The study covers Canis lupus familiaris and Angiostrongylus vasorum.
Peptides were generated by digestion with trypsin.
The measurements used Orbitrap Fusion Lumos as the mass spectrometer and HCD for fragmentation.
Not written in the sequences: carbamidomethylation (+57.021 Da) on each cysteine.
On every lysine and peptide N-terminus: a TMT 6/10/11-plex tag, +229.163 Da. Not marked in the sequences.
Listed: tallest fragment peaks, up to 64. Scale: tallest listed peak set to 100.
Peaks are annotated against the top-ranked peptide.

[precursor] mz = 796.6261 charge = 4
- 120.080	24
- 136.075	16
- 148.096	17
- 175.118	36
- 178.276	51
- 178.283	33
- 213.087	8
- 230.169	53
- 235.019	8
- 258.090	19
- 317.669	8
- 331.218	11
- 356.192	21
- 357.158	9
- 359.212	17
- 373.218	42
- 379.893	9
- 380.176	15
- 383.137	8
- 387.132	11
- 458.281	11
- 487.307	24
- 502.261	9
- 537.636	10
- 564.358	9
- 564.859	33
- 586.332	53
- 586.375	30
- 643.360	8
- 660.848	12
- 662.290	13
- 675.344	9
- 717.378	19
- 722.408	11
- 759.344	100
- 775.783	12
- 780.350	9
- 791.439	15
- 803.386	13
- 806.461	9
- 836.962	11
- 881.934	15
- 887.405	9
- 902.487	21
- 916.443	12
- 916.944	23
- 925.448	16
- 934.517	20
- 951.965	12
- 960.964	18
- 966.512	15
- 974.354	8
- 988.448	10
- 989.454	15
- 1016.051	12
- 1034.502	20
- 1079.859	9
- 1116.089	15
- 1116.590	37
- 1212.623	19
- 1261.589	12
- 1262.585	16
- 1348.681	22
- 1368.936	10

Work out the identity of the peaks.
y1 (175.118), y3 (373.218), y4 (502.261), y5 (662.290), y6 (759.344), y6(2+) (380.176), y7 (887.405), y8 (988.448), b3 (487.307), b4 (586.375), b6 (806.461), b7 (934.517), b11 (1348.681), b13(2+) (803.386), b22(2+) (1261.589), y3-NH3 (356.192), internal PCV (357.158), internal PCE (387.132), imm. F (120.080), imm. Y (136.075), whole tag (230.169)

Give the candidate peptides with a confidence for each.
SVAVYGQYGGHPCVGSAFETQPCEPTR (prob. 99%)

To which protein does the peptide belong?
Complement component C7 (C7, A0A8P0T2K7, Canis lupus), residues 51 to 77; it is shared, with other genes numbering 7.